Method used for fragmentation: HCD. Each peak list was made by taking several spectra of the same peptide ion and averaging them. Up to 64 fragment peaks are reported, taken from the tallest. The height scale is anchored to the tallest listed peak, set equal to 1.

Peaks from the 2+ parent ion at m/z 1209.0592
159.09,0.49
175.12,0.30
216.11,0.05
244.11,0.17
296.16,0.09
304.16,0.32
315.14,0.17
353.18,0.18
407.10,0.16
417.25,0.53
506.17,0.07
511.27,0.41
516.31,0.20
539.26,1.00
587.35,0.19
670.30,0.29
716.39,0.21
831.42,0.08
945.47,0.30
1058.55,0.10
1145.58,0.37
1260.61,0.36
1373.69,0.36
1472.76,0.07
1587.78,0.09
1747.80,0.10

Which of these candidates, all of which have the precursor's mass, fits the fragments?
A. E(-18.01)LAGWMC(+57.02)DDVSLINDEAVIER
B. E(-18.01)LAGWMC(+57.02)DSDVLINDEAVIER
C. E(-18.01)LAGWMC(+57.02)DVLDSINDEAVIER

C

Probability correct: 0.99
Peak assignments: {"539.26": "b5", "417.25": "y3", "159.09": "W immonium", "511.27": "a5", "1145.58": "y10", "1373.69": "y12", "1260.61": "y11", "304.16": "y2", "945.47": "y8", "175.12": "y1", "670.30": "b6", "716.39": "y6", "516.31": "y4", "587.35": "y5", "353.18": "b4", "315.14": "internal-AGW", "244.11": "internal-GW", "407.10": "internal-MC(+57.02)D", "1058.55": "y9", "1747.80": "y15", "296.16": "b3", "1587.78": "y14", "831.42": "y7", "1472.76": "y13", "506.17": "internal-MC(+57.02)DV", "216.11": "internal-GW-28"}